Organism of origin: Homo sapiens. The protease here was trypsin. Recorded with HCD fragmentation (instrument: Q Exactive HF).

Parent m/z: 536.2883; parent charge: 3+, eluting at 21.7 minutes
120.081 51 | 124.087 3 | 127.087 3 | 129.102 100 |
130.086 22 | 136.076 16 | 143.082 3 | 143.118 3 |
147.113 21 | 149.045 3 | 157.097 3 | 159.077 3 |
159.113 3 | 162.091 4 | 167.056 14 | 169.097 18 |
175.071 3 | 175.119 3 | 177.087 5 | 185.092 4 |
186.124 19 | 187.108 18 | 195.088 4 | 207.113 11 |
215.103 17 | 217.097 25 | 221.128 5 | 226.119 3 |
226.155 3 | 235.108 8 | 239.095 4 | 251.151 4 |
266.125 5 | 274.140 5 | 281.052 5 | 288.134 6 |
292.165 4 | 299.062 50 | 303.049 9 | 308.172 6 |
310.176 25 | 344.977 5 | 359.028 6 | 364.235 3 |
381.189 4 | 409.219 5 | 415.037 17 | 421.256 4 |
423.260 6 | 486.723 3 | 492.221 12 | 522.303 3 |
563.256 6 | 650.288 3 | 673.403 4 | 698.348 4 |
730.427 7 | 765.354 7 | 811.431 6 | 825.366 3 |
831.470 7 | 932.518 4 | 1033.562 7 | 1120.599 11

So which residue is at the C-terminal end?
Lysine, i.e. K.

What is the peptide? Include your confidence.
1) VDSGKSTTTGHLIYK, high, 99%

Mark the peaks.
147.113 y1+
310.176 y2+
423.260 y3+
673.403 y5+
730.427 y6+
831.470 y7+
932.518 y8+
1033.562 y9+
1120.599 y10+
215.103 b2+
129.102 y1-H2O+
130.086 y1-NH3+
292.165 y2-H2O+
187.108 a2+
274.140 a3+
308.172 internal GHL
364.235 internal HLI
409.219 internal TGHL
421.256 internal GHLI
136.076 imm Y

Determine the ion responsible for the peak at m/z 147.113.
What appears at m/z 147.113 is y1+, namely the last residue (K), charge 1+.

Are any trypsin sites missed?
1 in total, after K5.

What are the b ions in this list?
b2.

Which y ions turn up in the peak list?
y1, y2, y3, y5, y6, y7, y8, y9 and y10.